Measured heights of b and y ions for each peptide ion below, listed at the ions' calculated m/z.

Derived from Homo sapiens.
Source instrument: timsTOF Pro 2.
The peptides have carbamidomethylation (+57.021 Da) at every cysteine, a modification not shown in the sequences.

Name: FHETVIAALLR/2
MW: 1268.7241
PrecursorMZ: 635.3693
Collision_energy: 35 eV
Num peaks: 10
285.135 899 b2
401.287 341 y3
414.177 646 b3
515.225 658 b4
543.361 452 y5
656.445 846 y6
755.514 611 y7
798.414 488 b7
856.561 658 y8
985.604 999 y9

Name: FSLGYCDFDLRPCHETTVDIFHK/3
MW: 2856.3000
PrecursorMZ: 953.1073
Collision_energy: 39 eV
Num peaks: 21
284.172 573 y2
405.213 713 b4
431.240 433 y3
544.324 253 y4
613.812 739 y10^2
659.351 726 y5
742.354 999 y12^2
820.404 806 y13^2
876.946 859 y14^2
934.460 613 y15^2
960.515 280 y8
1007.994 340 y16^2
1065.507 173 y17^2
1105.430 686 b9
1145.523 606 y18^2
1214.041 586 b20^2
1218.514 473 b10
1227.054 546 y19^2
1255.565 633 y20^2
1356.104 719 b22^2
1374.615 353 b11

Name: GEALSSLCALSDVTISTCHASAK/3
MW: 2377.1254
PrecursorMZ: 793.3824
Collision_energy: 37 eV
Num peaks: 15
258.108 559 b3
513.278 755 y5
538.264 476 y10^2
545.257 636 b6
587.798 856 y11^2
645.311 589 y12^2
673.309 791 y6
774.356 440 y7
818.371 297 b8
861.388 452 y8
917.445 613 y17^2
960.961 464 y18^2
1004.477 553 y19^2
1075.520 999 y10
1376.647 428 y13

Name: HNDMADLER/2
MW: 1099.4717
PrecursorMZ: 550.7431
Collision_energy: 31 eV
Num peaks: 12
252.109 266 b2
367.136 408 b3
417.246 398 y3
498.177 123 b4
532.273 296 y4
569.214 131 b5
603.310 308 y5
684.241 598 b6
734.350 701 y6
849.377 999 y7
926.367 166 b8
963.420 458 y8

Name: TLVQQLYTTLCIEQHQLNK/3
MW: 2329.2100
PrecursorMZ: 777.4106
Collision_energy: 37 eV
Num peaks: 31
215.139 295 b2
261.156 704 y2
314.207 817 b3
374.240 855 y3
442.266 628 b4
448.733 397 y7^2
502.298 999 y4
505.275 282 y8^2
570.325 500 b5
585.290 941 y9^2
639.357 503 y5
641.832 304 y10^2
683.409 714 b6
692.356 516 y11^2
742.880 643 y12^2
767.416 269 y6
824.412 483 y13^2
846.472 147 b7
880.954 563 y14^2
896.458 474 y7
914.967 189 b15^2
944.983 852 y15^2
947.520 195 b8
1009.012 269 y16^2
1009.543 285 y8
1058.546 887 y17^2
1092.560 224 b18^2
1169.573 519 y9
1282.657 250 y10
1383.705 391 y11
1647.816 157 y13

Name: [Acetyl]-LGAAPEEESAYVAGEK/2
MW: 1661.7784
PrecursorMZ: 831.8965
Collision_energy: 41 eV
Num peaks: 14
333.177 661 y3
404.214 999 y4
503.282 727 y5
666.346 642 y6
737.383 450 y7
824.415 558 y8
839.378 47 b8
953.457 539 y9
1082.500 141 y10
1211.543 525 y11
1259.579 347 b12
1308.595 783 y12
1379.633 113 y13
1507.691 450 y15

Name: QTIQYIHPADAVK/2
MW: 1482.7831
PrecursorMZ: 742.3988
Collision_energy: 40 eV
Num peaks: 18
230.114 153 b2
317.218 113 y3
343.198 205 b3
432.245 129 y4
471.256 154 b4
503.282 167 y5
600.335 999 y6
634.320 277 b5
737.394 533 y7
747.404 146 b6
850.478 188 y8
884.462 216 b7
981.515 110 b8
1013.541 165 y9
1141.600 259 y10
1167.579 87 b10
1254.684 80 y11
1337.685 100 b12

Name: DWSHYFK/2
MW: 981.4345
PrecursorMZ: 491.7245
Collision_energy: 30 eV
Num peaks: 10
294.181 100 y2
302.114 67 b2
389.146 17 b3
457.245 502 y3
526.204 221 b4
594.303 303 y4
681.336 999 y5
689.268 233 b5
836.336 73 b6
867.415 57 y6

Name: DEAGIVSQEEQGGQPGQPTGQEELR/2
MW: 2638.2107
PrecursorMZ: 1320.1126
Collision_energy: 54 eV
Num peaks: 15
373.135 457 b4
417.246 432 y3
486.219 731 b5
731.368 487 y6
832.416 469 y7
929.421 280 b9
929.469 999 y8
1057.527 213 y9
1058.464 323 b10
1186.522 353 b11
1211.601 439 y11
1243.544 390 b12
1339.660 347 y12
1428.624 329 b14
1453.703 384 y14

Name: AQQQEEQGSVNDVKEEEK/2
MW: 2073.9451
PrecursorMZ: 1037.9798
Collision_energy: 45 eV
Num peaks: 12
456.220 533 b4
534.241 644 y4
585.263 681 b5
662.336 666 y5
714.305 681 b6
761.404 999 y6
842.364 614 b7
986.417 873 b9
990.474 237 y8
1085.486 747 b10
1233.596 651 y11
1490.697 163 y13

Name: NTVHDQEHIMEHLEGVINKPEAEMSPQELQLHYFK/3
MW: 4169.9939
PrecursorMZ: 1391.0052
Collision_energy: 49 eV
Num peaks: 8
452.225 339 b4
567.252 400 b5
695.311 155 b6
824.353 416 b7
857.386 500 b14^2
1095.038 350 y18^2
1113.042 444 b19^2
1391.650 999 b24^2

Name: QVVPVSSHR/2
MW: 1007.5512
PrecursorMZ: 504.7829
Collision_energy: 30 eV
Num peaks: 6
327.203 246 b3
399.210 133 y3
486.242 412 y4
585.310 278 y5
682.363 999 y6
781.432 288 y7

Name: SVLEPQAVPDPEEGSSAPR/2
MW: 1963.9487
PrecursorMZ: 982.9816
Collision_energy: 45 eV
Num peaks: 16
272.172 743 y2
300.192 616 b3
343.209 711 y3
429.234 927 b4
574.294 983 y6
654.346 999 b6
725.383 328 b7
824.451 679 b8
929.432 935 y9
1036.531 607 b10
1044.459 184 y10
1141.512 536 y11
1240.580 431 y12
1311.618 480 y13
1536.729 879 y15
1665.771 536 y16